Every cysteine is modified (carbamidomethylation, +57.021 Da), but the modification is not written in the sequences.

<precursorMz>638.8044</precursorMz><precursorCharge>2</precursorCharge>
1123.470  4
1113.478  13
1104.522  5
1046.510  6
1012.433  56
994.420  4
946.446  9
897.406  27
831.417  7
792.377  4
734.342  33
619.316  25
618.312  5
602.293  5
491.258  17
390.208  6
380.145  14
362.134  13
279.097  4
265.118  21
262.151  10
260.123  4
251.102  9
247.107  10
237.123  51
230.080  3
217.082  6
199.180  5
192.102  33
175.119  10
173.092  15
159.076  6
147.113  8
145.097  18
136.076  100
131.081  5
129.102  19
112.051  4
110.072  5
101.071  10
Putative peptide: TASADGGVEDVQK
Conf.: fairly confident, 90%
PTMs: none
Formula: C51H85N15O23
Precursor mass error: -0.0 ppm
Matched intensity: 19%
Bond coverage: 6 of 12
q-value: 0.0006
Termini: one end was not made by the enzyme
Peaks accounted for:
ion	m/z
imm Q	101.071
y_1-H2O	129.102
a_2	145.097
y_1	147.113
b_2	173.092
b_3	260.123
y_5	618.312
y_8	831.417
y_9	946.446
y_11	1104.522
b_12-NH3	1113.478

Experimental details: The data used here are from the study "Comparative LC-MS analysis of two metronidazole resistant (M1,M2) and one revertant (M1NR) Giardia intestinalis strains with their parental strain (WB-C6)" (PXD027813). This one is from Giardia lamblia ATCC 50803. The sample: material: trophozoite cells; medium: TYI-S-33; strain: WB-C6; genotype: parental, metronidazole sensitive. The protein sample was treated with trypsin for digestion. The instrument was Q Exactive Plus, and the fragmentation method was HCD.